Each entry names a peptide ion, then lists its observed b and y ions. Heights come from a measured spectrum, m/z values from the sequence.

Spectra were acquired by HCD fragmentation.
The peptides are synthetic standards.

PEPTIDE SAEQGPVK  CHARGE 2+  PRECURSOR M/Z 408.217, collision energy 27
147.113 17 y1+
159.076 53 b2+
246.181 2 y2+
288.119 7 b3+
329.182 2 y6++
343.234 8 y3+
364.701 6 y7++
400.255 35 y4+
416.178 1 b4+
473.199 1 b5+
528.314 26 y5+
657.357 100 y6+
669.320 1 b7+
728.394 17 y7+

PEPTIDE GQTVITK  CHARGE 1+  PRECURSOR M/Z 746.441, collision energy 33
147.113 19 y1+
186.087 46 b2+
248.160 55 y2+
287.135 100 b3+
361.245 62 y3+
386.203 58 b4+
460.313 22 y4+
499.287 13 b5+
561.361 21 y5+
600.335 6 b6+

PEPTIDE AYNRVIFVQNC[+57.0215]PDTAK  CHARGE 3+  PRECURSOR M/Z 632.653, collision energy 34
147.113 23 y1+
218.150 11 y2+
235.108 3 b2+
253.130 7 b4++
266.142 2 y5++
302.664 4 b5++
319.198 22 y3+
346.158 3 y6++
359.206 5 b6++
403.179 3 y7++
432.740 3 b7++
434.225 12 y4+
505.252 25 b4+
531.277 85 y5+
603.325 2 b10++
604.320 43 b5+
691.308 29 y6+
717.404 67 b6+
805.351 58 y7+
831.425 8 y14++
864.473 100 b7+
933.409 26 y8+
963.541 34 b8+
1032.478 8 y9+
1091.600 8 b9+
1179.546 5 y10+
1205.643 3 b10+

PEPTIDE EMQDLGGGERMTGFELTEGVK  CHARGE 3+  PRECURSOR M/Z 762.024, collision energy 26
147.113 1 y1+
261.090 3 b2+
303.203 3 y3+
389.149 1 b3+
504.176 3 b4+
533.293 2 y5+
617.260 3 b5+
646.377 3 y6+
684.353 3 y12++
748.874 1 y13++
775.420 3 y7+
777.385 6 y14++
805.896 21 y15++
834.406 100 y16++
890.949 24 y17++
922.488 1 y8+
948.462 37 y18++
979.509 5 y9+
1012.491 26 y19++
1080.557 3 y10+

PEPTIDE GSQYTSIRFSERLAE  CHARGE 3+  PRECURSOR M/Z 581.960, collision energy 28
145.061 8 b2+
148.060 2 y1+
273.119 5 b3+
436.183 2 b4+
504.267 5 y8++
560.809 6 y9++
564.278 1 b10++
604.325 22 y10++
654.849 60 y11++
704.357 1 y6+
736.381 100 y12++
800.410 28 y13++
851.426 2 y7+

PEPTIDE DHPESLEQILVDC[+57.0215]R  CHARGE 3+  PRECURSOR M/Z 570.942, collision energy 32
175.119 13 y1+
240.098 8 b4++
253.093 14 b2+
275.126 2 y4++
331.668 3 y5++
335.150 81 y2+
340.156 3 b6++
350.146 1 b3+
404.677 14 b7++
450.177 35 y3+
468.707 8 b8++
479.188 7 b4+
525.249 3 b9++
549.245 78 y4+
566.221 20 b5+
662.329 100 y5+
679.305 25 b6+
775.413 28 y6+
808.347 37 b7+
903.472 5 y7+
936.406 54 b8+
1049.490 13 b9+
1162.574 2 b10+

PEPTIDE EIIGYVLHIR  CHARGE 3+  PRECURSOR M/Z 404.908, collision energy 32
175.119 29 y1+
213.135 13 y3++
243.134 6 b2+
269.677 16 y4++
288.203 21 y2+
319.211 22 y5++
400.742 9 y6++
425.262 71 y3+
429.253 28 y7++
485.795 5 y8++
538.346 100 y4+
637.414 65 y5+
800.478 11 y6+
857.499 39 y7+

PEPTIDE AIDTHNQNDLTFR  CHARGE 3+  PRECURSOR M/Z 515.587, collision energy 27
175.119 10 y1+
185.128 16 b2+
300.155 2 b3+
322.187 4 y2+
423.235 15 y3+
447.707 1 b8++
505.220 4 b9++
536.319 14 y4+
572.778 16 y9++
623.302 14 y10++
651.346 9 y5+
680.816 100 y11++
737.358 10 y12++
765.389 6 y6+
780.363 2 b7+
893.448 4 y7+
1007.490 9 y8+
1009.433 2 b9+

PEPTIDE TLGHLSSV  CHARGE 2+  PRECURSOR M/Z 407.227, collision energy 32
118.086 100 y1+
205.118 81 y2+
215.139 34 b2+
261.655 3 b5++
292.150 7 y3+
405.234 7 y4+
409.219 65 b4+
522.303 40 b5+
542.293 16 y5+
599.315 77 y6+
609.336 25 b6+
696.367 20 b7+
712.399 20 y7+

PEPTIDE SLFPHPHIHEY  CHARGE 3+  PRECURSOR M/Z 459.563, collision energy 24
182.081 5 y1+
201.123 24 b2+
311.124 1 y2+
348.192 3 b3+
398.193 4 y6++
448.183 3 y3+
466.722 46 y7++
515.249 46 y8++
582.303 1 b5+
588.783 100 y9++
598.304 1 b10++
645.325 6 y10++
698.326 1 y5+
795.378 11 y6+
932.437 1 y7+

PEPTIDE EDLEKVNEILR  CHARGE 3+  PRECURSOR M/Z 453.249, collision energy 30
175.119 40 y1+
245.077 9 b2+
288.203 100 y2+
358.161 3 b3+
372.224 4 y6++
401.287 55 y3+
436.272 58 y7++
500.793 41 y8++
530.330 42 y4+
557.335 38 y9++
614.848 17 y10++
644.373 71 y5+
743.441 57 y6+
871.536 11 y7+

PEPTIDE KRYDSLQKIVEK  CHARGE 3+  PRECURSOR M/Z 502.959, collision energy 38
147.113 91 y1+
276.155 57 y2+
282.150 23 b4++
285.203 14 b2+
325.666 9 b5++
375.224 69 y3+
382.208 14 b6++
446.238 14 b7++
448.267 17 b3+
488.308 66 y4+
510.285 31 b8++
563.294 91 b4+
566.827 37 b9++
616.403 34 y5+
650.326 57 b5+
744.461 26 y6+
763.410 74 b6+
891.468 100 b7+
1019.563 23 b8+